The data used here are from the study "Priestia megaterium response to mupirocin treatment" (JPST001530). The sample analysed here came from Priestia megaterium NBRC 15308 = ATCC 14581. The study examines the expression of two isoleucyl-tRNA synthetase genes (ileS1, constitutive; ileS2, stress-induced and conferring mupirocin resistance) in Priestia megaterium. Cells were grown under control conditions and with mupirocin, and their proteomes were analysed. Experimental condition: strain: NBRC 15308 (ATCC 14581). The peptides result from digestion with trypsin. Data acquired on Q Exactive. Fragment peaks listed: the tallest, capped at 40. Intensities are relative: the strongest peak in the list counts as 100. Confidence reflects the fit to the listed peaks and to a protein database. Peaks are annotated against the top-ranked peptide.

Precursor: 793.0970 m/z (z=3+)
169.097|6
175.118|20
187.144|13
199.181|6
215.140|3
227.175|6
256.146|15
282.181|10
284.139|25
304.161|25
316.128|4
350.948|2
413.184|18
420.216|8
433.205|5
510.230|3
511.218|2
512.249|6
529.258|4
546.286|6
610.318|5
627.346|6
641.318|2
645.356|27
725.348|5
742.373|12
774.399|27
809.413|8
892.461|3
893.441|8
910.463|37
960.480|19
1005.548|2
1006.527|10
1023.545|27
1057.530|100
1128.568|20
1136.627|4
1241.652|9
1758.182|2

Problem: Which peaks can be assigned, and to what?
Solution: y8 = 1057.530 | b9 = 910.463 | y6 = 774.399 | b10 = 1023.545 | y5 = 645.356 | internal PW = 284.139 | y2 = 304.161 | y1 = 175.118 | y9 = 1128.568 | y7 = 960.480 | internal PWE = 413.184 | internal PW-CO = 256.146 | a2 = 187.144 | b7 = 742.373 | b10-NH3 = 1006.527 | internal PAI = 282.181 | y10 = 1241.652 | b9-NH3 = 893.441 | internal IL = 227.175 | internal PWEV = 512.249 | y4 = 546.286 | internal IL-CO = 199.181 | b6 = 627.346 | internal PA = 169.097 | y3 = 433.205 | b6-NH3 = 610.318 | b7-NH3 = 725.348 | b11 = 1136.627 | internal WE = 316.128 | y4-NH3 = 529.258 | b2 = 215.140

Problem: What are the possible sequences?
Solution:
  TLQGNLDPAILLAPWEVIEER [near certain]

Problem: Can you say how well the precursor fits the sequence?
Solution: Calculation gives m/z 793.0969, hence an error of +0.1 ppm.

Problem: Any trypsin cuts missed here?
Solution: The peptide contains none.

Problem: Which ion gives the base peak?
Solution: mz=1057.530; ion=y8; description=the last 8 residues (PWEVIEER), charge 1+

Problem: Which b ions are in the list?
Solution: b2, b6, b7, b9, b10 and b11.